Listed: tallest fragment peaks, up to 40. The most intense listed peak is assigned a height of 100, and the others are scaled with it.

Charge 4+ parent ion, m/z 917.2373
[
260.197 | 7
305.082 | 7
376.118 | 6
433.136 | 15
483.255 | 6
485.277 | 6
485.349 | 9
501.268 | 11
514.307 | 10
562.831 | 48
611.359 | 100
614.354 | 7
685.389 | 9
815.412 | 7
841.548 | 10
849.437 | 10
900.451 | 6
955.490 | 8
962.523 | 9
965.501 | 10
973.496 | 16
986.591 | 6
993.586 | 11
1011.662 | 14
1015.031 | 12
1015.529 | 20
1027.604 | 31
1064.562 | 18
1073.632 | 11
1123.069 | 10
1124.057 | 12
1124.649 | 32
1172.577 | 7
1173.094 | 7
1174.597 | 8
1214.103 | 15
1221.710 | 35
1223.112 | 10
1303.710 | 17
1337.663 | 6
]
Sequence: EVGLLKDMSPLSETEMALGKDVTPPPETEVVLIK 60%
Explained peaks:
611.359,y11(2+)
562.831,y10(2+)
1221.710,y11
1124.649,y10
1027.604,y9
973.496,b9
1214.103,b23-H2O(2+)
1123.069,b21(2+)
514.307,y9(2+)
1223.112,b23(2+)
955.490,b9-H2O
260.197,y2
1172.577,b22(2+)
815.412,b15(2+)

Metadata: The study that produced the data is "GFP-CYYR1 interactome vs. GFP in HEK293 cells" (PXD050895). The sample originates from Homo sapiens. Sample conditions: strain: HEK293; material: cell lysate; extract: GFP-Trap affinity pull-down. Digested with trypsin. Precursors were fragmented using HCD; instrument: Q Exactive HF-X.